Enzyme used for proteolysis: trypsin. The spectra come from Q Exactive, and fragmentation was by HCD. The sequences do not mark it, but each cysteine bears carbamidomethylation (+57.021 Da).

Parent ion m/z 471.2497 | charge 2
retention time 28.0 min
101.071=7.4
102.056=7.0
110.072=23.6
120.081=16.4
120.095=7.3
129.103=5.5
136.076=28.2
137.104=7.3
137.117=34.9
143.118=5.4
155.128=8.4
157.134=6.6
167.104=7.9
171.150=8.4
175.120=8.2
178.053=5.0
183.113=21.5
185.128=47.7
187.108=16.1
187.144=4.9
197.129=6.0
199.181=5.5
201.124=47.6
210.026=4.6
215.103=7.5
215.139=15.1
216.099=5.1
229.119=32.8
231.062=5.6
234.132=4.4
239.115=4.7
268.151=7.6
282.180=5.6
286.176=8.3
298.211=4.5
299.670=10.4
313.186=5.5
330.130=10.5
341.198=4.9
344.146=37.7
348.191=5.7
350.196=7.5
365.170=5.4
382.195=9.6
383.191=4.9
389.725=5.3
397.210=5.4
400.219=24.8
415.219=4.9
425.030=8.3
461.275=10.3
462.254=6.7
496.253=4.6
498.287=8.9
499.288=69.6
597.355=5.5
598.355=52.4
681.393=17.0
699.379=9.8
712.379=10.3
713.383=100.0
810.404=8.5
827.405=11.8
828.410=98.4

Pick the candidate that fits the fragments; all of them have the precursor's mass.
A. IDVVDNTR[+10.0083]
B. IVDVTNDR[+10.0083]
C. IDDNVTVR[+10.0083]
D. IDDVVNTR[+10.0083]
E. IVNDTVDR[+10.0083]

D, namely IDDVVNTR[+10.0083].

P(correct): 0.99
Peaks accounted for: 185.128 y1; 187.108 int. DV-CO; 201.124 a2; 215.103 int. DV; 216.099 int. NT; 229.119 b2; 231.062 int. DD; 286.176 y2; 313.186 int. VVN; 330.130 int. DDV; 344.146 b3; 348.191 y6-H2O^2; 383.191 y3-NH3; 400.219 y3; 499.288 y4; 598.355 y5; 713.383 y6; 810.404 y7-H2O; 828.410 y7